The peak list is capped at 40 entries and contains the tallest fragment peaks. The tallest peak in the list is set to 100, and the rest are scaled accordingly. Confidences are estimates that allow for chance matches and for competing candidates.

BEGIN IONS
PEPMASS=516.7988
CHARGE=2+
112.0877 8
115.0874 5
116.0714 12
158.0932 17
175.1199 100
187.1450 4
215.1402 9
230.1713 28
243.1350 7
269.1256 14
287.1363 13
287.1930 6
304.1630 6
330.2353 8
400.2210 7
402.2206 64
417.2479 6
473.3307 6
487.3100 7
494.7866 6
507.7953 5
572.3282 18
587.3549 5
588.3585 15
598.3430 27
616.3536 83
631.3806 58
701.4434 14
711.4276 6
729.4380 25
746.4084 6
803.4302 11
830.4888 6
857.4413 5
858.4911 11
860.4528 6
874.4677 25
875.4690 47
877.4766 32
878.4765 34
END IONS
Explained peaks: y1 +R (175.1199) | y2 +E (304.1630) | y3 +L (417.2479) | y5 +LT (631.3806) | y6 +N(+0.98) (746.4084) | b1 +(+229.16)-G (287.1930) | b2 +N(+0.98) (402.2206) | b4 +LT (616.3536) | b5 +L (729.4380) | y1-NH3 (158.0932) | y2-NH3 (287.1363) | y3-NH3 (400.2210) | b4-H2O (598.3430) | b5-H2O (711.4276) | a3 (487.3100) | a4 (588.3585) | a5 (701.4434) | p-H2O^2 (507.7953) | internal LT-CO (187.1450) | internal LT (215.1402) | internal LE (243.1350) | imm(R-NH3) (112.0877) | tag ion (230.1713)
ID: (+229.16)-GN(+0.98)LTLER, probability 0.75 / (+229.16)-GN(+0.98)LTIER, probability 0.25

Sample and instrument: Species: Mus musculus. Experimental condition: strain: C57BL/6J; material: pancreatic islets.